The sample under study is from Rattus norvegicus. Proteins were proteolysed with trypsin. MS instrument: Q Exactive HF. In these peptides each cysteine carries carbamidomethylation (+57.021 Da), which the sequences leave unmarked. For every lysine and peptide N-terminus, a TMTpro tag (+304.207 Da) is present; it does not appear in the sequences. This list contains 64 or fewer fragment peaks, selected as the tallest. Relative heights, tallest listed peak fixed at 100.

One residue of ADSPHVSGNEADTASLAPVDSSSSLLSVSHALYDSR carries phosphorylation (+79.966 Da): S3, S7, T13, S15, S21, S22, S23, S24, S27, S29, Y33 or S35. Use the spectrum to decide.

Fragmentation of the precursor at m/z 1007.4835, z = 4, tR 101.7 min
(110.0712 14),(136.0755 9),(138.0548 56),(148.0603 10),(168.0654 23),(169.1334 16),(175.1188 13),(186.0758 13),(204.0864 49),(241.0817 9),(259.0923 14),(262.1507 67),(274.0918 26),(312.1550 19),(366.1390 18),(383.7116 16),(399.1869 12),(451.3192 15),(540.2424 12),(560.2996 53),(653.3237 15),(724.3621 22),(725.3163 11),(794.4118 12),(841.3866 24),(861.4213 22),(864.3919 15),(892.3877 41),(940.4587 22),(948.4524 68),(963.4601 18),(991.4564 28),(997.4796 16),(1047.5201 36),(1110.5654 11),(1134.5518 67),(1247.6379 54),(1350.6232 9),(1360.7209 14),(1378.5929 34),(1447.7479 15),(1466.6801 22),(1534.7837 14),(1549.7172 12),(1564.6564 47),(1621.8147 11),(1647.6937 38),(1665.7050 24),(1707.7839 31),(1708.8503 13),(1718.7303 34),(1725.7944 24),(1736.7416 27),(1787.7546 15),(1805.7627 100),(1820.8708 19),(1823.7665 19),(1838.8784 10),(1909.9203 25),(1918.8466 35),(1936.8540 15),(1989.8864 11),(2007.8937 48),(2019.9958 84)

It is on S3, making the peptide ADS(+79.97)PHVSGNEADTASLAPVDSSSSLLSVSHALYDSR. On the basis of b5 at 892.3877 and b6 at 991.4564, the site that fits is S3, not S7. Judged by b5 at 892.3877, b10 at 1378.5929 and b12 at 1564.6564, the fit is to S3 and not to T13. For b5 at 892.3877, b10 at 1378.5929 and b12 at 1564.6564, S3 gives a match and placement on S15 gives none.

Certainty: probable
Marked peaks: imm H = 110.0712; imm Y = 136.0755; y1 = 175.1188; y2 = 262.1507; internal PVD = 312.1550; internal PVDS = 399.1869; y4 = 540.2424; b3-H3PO4 = 560.2996; y5 = 653.3237; y6 = 724.3621; b11++ = 725.3163; b5-H3PO4 = 794.4118; y7 = 861.4213; a5 = 864.3919; b5 = 892.3877; y8 = 948.4524; a6 = 963.4601; b6 = 991.4564; y9 = 1047.5201; y10 = 1134.5518; y11 = 1247.6379; y12 = 1360.7209; b10 = 1378.5929; y13 = 1447.7479; b12-H3PO4 = 1466.6801; y14 = 1534.7837; b12 = 1564.6564; y15 = 1621.8147; b13-H2O = 1647.6937; b13 = 1665.7050; y16 = 1708.8503; b14-H2O = 1718.7303; b15-H3PO4 = 1725.7944; b14 = 1736.7416; b15-H2O = 1805.7627; b15 = 1823.7665; b16-H3PO4 = 1838.8784; b17-H3PO4 = 1909.9203; b16-H2O = 1918.8466; b16 = 1936.8540; b17-H2O = 1989.8864; b17 = 2007.8937; y19 = 2019.9958